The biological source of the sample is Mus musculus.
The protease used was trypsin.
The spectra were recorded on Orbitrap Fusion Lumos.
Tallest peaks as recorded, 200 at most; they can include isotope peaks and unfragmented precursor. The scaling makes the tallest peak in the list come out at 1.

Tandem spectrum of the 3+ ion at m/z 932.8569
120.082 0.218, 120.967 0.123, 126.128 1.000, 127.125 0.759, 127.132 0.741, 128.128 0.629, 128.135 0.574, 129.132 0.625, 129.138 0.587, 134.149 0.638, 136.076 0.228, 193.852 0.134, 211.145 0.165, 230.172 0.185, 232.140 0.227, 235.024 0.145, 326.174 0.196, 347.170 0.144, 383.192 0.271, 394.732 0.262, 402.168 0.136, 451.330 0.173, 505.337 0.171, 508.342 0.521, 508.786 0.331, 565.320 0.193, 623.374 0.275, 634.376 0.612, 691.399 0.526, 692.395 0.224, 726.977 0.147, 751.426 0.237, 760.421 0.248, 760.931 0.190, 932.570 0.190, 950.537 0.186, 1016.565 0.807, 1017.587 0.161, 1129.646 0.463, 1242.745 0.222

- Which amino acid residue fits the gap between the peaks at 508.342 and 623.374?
  A difference of 115.032 is observed; it matches aspartate (D), residue mass 115.027.

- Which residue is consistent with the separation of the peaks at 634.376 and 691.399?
  The spacing comes out at 57.023. That corresponds to glycine (G), residue mass 57.021.

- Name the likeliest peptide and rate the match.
  (+304.21)-SLEGPLDLINYIDVAQQDGK(+304.21)
Assignment confidence: 0.90

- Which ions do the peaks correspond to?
  reporter = 126.128; reporter = 127.125; reporter = 127.132; reporter = 128.128; reporter = 128.135; reporter = 129.132; reporter = 129.138; reporter = 134.149; immonium Y = 136.076; internal-PL = 211.145; internal-PLD = 326.174; internal-GPLD = 383.192; y1 = 451.330; b2 = 505.337; y2 = 508.342; y3 = 623.374; b3 = 634.376; b4 = 691.399; y4 = 751.426; y6 = 950.537; b7 = 1016.565; b8 = 1129.646; b9 = 1242.745

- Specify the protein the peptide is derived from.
  Integrin beta-1-binding protein 1 (Itgb1bp1, O35671), residues 81 to 100.